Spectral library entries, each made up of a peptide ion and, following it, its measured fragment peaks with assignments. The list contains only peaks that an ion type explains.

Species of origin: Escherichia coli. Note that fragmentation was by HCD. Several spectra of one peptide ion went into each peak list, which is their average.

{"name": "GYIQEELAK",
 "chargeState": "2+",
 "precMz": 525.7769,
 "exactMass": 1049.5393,
 "peak_list": {"830.4674": [226, "y7"], "717.3794": [345, "y6"], "700.3555": [317, "y6-17"], "699.3665": [127, "y6-18"], "589.3221": [276, "y5"], "460.2782": [122, "y4"], "387.1510": [104, "internal-QEE"], "372.1802": [55, "internal-EEL"], "350.1879": [37, "y6-18^2+"], "334.1780": [33, "b3"], "331.2349": [147, "y3"], "314.1693": [59, "internal-ELA"], "259.0927": [64, "internal-EE"], "258.1090": [73, "internal-QE"], "243.1330": [33, "internal-EL"], "242.1508": [145, "internal-IQ"], "241.0825": [82, "internal-EE-18"], "225.1239": [72, "internal-EL-18"], "221.0924": [251, "b2"], "218.1508": [184, "y2"], "215.1400": [62, "internal-EL-28"], "201.1240": [69, "y2-17"], "200.1395": [68, "y2-18"], "193.0977": [1000, "a2"], "185.1292": [59, "internal-LA"], "157.1337": [46, "internal-LA-28"], "147.1132": [332, "y1"], "136.0761": [832, "imm. Y"], "130.0866": [230, "y1-17"], "129.1027": [509, "y1-18"]}}
Confidence: 99%

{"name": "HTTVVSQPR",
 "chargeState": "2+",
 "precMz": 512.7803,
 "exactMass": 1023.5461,
 "peak_list": {"887.4946": [222, "y8"], "786.4470": [323, "y7"], "685.3995": [64, "y6"], "586.3304": [65, "y5"], "503.7763": [455, "p-18^2+"], "487.2639": [40, "y4"], "304.1616": [240, "b6-18^2+"], "255.1454": [46, "y2-17"], "239.1139": [227, "b2"], "221.1036": [44, "b2-18"], "201.1234": [30, "internal-TV"], "183.1129": [156, "internal-TV-18"], "175.1191": [191, "y1"], "173.1286": [36, "internal-TV-28"], "112.0873": [31, "imm. R-17"], "110.0716": [1000, "imm. H"], "101.0714": [51, "imm. Q"], "84.0450": [102, "imm. Q-17"], "74.0607": [48, "imm. T"], "72.0815": [291, "imm. V"]}}
Confidence: 99%

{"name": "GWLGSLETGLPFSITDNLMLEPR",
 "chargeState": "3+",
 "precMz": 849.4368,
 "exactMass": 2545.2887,
 "peak_list": {"1515.7559": [99, "y13-17"], "1514.7737": [54, "y13-18"], "1435.7279": [83, "y12"], "1327.6649": [51, "b13-18"], "1271.6337": [65, "y11-17"], "1201.6305": [149, "y10"], "1088.5414": [682, "y9"], "1071.5175": [87, "y9-17"], "1014.5231": [192, "b10"], "996.5159": [192, "b10-18"], "987.4950": [370, "y8"], "901.4436": [91, "b9"], "883.4305": [84, "b9-18"], "872.4673": [308, "y7"], "826.4125": [47, "b8-18"], "766.8890": [83, "y13^2+"], "758.4250": [176, "y6"], "743.3718": [56, "b7"], "725.3600": [48, "b7-18"], "661.3202": [64, "internal-PFSITD"], "645.3395": [589, "y5"], "596.3191": [68, "b6-18"], "546.2879": [49, "internal-PFSIT"], "514.2992": [339, "y4"], "414.2122": [56, "b4"], "383.1977": [54, "y3-18"], "357.1910": [74, "b3"], "344.1833": [91, "internal-LET"], "332.1615": [146, "internal-PFS"], "331.1242": [58, "internal-TDN"], "314.1495": [223, "internal-PFS-18"], "272.1720": [1000, "y2"], "255.1455": [109, "y2-17"], "244.1076": [499, "b2"], "243.1339": [82, "internal-LE"], "228.1344": [54, "internal-NL"], "227.1025": [89, "internal-EP"], "217.0821": [50, "internal-TD"], "216.1146": [167, "a2"], "215.1392": [122, "internal-IT"], "211.1443": [122, "internal-LP"], "197.1286": [72, "internal-IT-18"], "183.1496": [166, "internal-LP-28"], "175.1193": [200, "y1"]}}
Confidence: 99%